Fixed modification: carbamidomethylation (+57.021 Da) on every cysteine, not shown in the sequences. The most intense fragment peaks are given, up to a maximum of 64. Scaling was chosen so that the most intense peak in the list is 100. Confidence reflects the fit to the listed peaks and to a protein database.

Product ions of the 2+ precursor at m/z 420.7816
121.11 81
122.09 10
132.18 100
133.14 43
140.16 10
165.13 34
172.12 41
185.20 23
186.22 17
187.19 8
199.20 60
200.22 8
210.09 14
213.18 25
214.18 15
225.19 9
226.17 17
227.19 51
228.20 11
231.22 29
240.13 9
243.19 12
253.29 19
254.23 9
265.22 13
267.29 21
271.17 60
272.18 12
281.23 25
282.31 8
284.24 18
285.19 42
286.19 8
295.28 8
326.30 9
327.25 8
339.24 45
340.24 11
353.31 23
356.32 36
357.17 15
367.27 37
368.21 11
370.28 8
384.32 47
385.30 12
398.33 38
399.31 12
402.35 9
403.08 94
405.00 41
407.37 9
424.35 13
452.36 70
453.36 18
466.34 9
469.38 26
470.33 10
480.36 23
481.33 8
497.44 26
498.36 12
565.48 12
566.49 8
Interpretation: LLGNVLVI
Confidence: 50%
Other contenders: LLGNVIVI (50%)
The sequence fits with Ile and with Leu.
Observed mass: 839.549 Da
Explained peaks for the leading candidate:
121.11 81 unassigned
122.09 10 unassigned
132.18 100 y1
133.14 43 unassigned
140.16 10 unassigned
165.13 34 unassigned
172.12 41 unassigned
185.20 23 unassigned
186.22 17 unassigned
187.19 8 unassigned
199.20 60 a2
200.22 8 unassigned
210.09 14 unassigned
213.18 25 y2-H2O
214.18 15 unassigned
225.19 9 unassigned
226.17 17 unassigned
227.19 51 b2
228.20 11 unassigned
231.22 29 y2
240.13 9 unassigned
243.19 12 unassigned
253.29 19 unassigned
254.23 9 unassigned
265.22 13 unassigned
267.29 21 unassigned
271.17 60 unassigned
272.18 12 unassigned
281.23 25 unassigned
282.31 8 unassigned
284.24 18 b3
285.19 42 unassigned
286.19 8 unassigned
295.28 8 unassigned
326.30 9 y3-H2O
327.25 8 unassigned
339.24 45 unassigned
340.24 11 unassigned
353.31 23 unassigned
356.32 36 unassigned
357.17 15 unassigned
367.27 37 unassigned
368.21 11 unassigned
370.28 8 unassigned
384.32 47 unassigned
385.30 12 unassigned
398.33 38 b4
399.31 12 b4 isotope
402.35 9 unassigned
403.08 94 unassigned
405.00 41 unassigned
407.37 9 unassigned
424.35 13 unassigned
452.36 70 unassigned
453.36 18 unassigned
466.34 9 unassigned
469.38 26 unassigned
470.33 10 unassigned
480.36 23 b5-NH3
481.33 8 b5-NH3 isotope
497.44 26 b5
498.36 12 b5 isotope
565.48 12 unassigned
566.49 8 unassigned

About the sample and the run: The digesting enzyme was trypsin. Fragmentation | HCD. Fragment tolerance: 0.5 m/z.